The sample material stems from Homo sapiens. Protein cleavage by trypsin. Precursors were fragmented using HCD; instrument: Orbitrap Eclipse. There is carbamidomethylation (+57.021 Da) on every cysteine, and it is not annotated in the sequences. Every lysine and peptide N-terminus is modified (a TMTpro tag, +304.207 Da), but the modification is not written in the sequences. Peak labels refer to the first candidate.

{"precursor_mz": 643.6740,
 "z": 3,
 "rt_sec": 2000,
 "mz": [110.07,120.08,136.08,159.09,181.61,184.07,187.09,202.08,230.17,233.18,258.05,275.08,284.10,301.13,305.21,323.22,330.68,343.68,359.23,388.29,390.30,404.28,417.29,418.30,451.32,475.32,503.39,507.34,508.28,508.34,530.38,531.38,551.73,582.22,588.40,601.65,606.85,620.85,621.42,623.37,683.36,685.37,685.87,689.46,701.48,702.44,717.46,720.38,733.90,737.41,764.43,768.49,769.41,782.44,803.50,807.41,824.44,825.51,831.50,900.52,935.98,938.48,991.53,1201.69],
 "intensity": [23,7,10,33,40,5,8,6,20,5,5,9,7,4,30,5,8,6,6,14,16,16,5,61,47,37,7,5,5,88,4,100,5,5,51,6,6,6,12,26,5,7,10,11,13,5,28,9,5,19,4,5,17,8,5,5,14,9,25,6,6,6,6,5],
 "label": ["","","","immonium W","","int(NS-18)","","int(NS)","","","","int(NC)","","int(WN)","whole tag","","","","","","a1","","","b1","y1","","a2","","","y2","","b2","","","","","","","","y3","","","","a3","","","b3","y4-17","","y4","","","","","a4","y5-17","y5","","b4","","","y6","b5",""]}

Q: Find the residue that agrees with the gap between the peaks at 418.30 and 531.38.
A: The residue mass of leucine or isoleucine (L/I) is 113.08, which matches the gap of 113.08.

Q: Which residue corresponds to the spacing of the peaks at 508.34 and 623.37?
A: A difference of 115.03 is observed; it matches aspartate (D), residue mass 115.03.

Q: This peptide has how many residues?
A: 11 amino acid residues.

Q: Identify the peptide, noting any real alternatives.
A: LLWNCNSNDGK [firm]

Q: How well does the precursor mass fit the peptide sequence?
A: With a calculated m/z of 643.6763, the error comes to -3.6 ppm.

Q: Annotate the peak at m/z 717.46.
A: The peak at m/z 717.46 is b3: the first 3 residues (LLW), charge 1+.